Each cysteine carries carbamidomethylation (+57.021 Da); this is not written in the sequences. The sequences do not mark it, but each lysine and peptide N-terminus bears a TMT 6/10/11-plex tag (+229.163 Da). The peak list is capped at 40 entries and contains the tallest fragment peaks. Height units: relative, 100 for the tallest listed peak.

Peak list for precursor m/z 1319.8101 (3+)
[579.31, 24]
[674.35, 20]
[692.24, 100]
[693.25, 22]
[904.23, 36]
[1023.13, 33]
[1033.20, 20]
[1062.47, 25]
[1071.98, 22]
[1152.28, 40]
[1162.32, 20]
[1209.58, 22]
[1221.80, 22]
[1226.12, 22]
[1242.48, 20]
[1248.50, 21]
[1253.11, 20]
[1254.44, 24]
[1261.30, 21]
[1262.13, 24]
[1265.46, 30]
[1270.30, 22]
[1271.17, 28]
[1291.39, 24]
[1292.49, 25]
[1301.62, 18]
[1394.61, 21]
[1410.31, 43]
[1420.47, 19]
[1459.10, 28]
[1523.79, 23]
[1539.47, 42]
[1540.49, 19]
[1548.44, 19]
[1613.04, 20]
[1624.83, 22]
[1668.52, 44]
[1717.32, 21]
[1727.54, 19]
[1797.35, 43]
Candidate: VYSLPDGTFS(+79.97)S(+79.97)DEDEEEEEEEEEEEEEEET (low) or VYSLPDGTFS(+79.97)SDEDEEEEEEEEEEEEEEET(+79.97) (very low) or VYSLPDGTFSS(+79.97)DEDEEEEEEEEEEEEEEET(+79.97) (very low)
Too few site-determining ions to place the modification firmly.
Interpreted peaks (first sequence): 1023.13 is y8, 1152.28 is y9, 1410.31 is y11, 1539.47 is y12, 1668.52 is y13, 1797.35 is y14, 579.31 is b3, 692.24 is b4, 904.23 is b6, 1062.47 is b8, 1209.58 is b9, 674.35 is b4-H2O, 1071.98 is b16-H2O 2+, 1265.46 is b19-H2O 2+, 1394.61 is b21-H2O 2+, 1459.10 is b22-H2O 2+, 1548.44 is b24-H3PO4 2+, 1613.04 is b25-H3PO4 2+, 693.25 is b4 13C, 1540.49 is y12 13C

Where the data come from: The sample analysed here came from Homo sapiens. Recorded for this sample: strain: HEK293T; material: cells; extract: phosphopeptide enrichment (Fe-NTA); fraction: 2. Proteins were cut into peptides with trypsin. Fragmentation: CID; instrument: Orbitrap Fusion Lumos. Expect fragment mass errors of up to 0.5 m/z.